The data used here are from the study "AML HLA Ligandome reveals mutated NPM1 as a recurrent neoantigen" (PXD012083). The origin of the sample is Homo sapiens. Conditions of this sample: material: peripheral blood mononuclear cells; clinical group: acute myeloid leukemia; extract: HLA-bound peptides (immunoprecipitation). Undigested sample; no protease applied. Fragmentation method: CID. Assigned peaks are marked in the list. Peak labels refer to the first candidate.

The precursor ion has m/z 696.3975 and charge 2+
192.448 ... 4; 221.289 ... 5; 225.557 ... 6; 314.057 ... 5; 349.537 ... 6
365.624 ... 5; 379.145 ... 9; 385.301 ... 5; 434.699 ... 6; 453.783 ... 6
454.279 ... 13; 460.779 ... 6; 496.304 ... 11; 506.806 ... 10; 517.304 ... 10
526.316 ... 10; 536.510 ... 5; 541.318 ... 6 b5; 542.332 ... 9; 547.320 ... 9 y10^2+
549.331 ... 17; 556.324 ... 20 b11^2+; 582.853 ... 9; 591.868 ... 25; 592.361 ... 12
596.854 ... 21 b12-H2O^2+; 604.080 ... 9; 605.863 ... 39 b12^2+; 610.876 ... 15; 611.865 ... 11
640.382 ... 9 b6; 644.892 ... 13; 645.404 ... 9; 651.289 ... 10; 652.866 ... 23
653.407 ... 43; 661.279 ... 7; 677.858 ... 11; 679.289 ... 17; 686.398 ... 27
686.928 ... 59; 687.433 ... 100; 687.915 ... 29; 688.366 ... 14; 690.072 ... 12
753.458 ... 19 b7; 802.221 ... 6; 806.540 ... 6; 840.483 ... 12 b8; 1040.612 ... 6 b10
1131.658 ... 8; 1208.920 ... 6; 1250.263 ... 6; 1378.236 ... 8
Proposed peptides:
1. [Acetyl]-AGKKNVLSSLAVY (99%)
PTMs: acetylation on the N-terminus
Calculated monoisotopic mass: 1390.7820 Da
Precursor error: -1.1 ppm
Intensity explained: 18%
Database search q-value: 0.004
Organism: Homo sapiens